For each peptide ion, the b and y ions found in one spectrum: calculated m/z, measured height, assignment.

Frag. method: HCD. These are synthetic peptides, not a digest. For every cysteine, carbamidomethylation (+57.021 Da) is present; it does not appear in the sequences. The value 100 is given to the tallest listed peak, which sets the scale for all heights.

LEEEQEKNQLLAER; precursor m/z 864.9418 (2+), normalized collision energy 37
175.119 (rel. int. 52) (y1)
243.134 (rel. int. 83) (b2)
304.162 (rel. int. 18) (y2)
372.177 (rel. int. 28) (b3)
375.199 (rel. int. 54) (y3)
486.285 (rel. int. 5) (y8²⁺)
488.283 (rel. int. 42) (y4)
501.219 (rel. int. 13) (b4)
550.807 (rel. int. 3) (y9²⁺)
601.367 (rel. int. 35) (y5)
614.836 (rel. int. 2) (y10²⁺)
629.278 (rel. int. 5) (b5)
679.357 (rel. int. 5) (y11²⁺)
729.425 (rel. int. 43) (y6)
743.878 (rel. int. 8) (y12²⁺)
758.320 (rel. int. 5) (b6)
808.400 (rel. int. 10) (y13²⁺)
843.468 (rel. int. 100) (y7)
886.415 (rel. int. 2) (b7)
971.563 (rel. int. 77) (y8)
1000.458 (rel. int. 3) (b8)
1100.606 (rel. int. 57) (y9)
1128.517 (rel. int. 2) (b9)
1228.664 (rel. int. 35) (y10)
1357.707 (rel. int. 19) (y11)
1486.750 (rel. int. 15) (y12)
1615.792 (rel. int. 2) (y13)

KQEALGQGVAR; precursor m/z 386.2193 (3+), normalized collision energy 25
173.116 (rel. int. 2) (y3²⁺)
175.119 (rel. int. 14) (y1)
201.627 (rel. int. 2) (y4²⁺)
246.156 (rel. int. 27) (y2)
257.161 (rel. int. 1) (b2)
265.656 (rel. int. 4) (y5²⁺)
314.177 (rel. int. 4) (b6²⁺)
345.224 (rel. int. 15) (y3)
402.246 (rel. int. 100) (y4)
406.717 (rel. int. 3) (b8²⁺)
457.241 (rel. int. 51) (b4)
530.305 (rel. int. 14) (y5)
570.325 (rel. int. 23) (b5)
587.326 (rel. int. 24) (y6)
627.346 (rel. int. 16) (b6)
755.405 (rel. int. 1) (b7)
812.426 (rel. int. 3) (b8)

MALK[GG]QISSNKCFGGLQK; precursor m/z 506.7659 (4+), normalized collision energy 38
147.113 (rel. int. 91) (y1)
203.085 (rel. int. 73) (b2)
275.171 (rel. int. 25) (y2)
316.169 (rel. int. 18) (b3)
388.255 (rel. int. 12) (y3)
445.277 (rel. int. 22) (y4)
469.250 (rel. int. 9) (y8²⁺)
502.298 (rel. int. 63) (y5)
526.271 (rel. int. 18) (y9²⁺)
558.307 (rel. int. 24) (b4)
569.787 (rel. int. 21) (y10²⁺)
570.298 (rel. int. 20) (y14³⁺)
613.303 (rel. int. 65) (y11²⁺)
649.367 (rel. int. 62) (y6)
669.845 (rel. int. 15) (y12²⁺)
686.365 (rel. int. 23) (b5)
790.390 (rel. int. 9) (b13²⁺)
809.397 (rel. int. 100) (y7)
937.492 (rel. int. 22) (y8)
1051.535 (rel. int. 11) (y9)
1225.599 (rel. int. 17) (y11)

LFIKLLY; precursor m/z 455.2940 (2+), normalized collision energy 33
182.081 (rel. int. 100) (y1)
261.160 (rel. int. 86) (b2)
295.165 (rel. int. 24) (y2)
374.244 (rel. int. 21) (b3)
408.249 (rel. int. 10) (y3)
502.339 (rel. int. 98) (b4)
536.344 (rel. int. 90) (y4)
615.423 (rel. int. 91) (b5)
649.428 (rel. int. 94) (y5)
728.507 (rel. int. 11) (b6)
796.497 (rel. int. 24) (y6)

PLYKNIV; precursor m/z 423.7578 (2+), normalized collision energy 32
118.086 (rel. int. 73) (y1)
211.144 (rel. int. 100) (b2)
231.170 (rel. int. 20) (y2)
308.676 (rel. int. 17) (b5²⁺)
365.218 (rel. int. 19) (b6²⁺)
374.207 (rel. int. 31) (b3)
473.308 (rel. int. 50) (y4)
502.302 (rel. int. 36) (b4)
616.345 (rel. int. 76) (b5)
636.372 (rel. int. 59) (y5)
729.429 (rel. int. 20) (b6)
749.456 (rel. int. 33) (y6)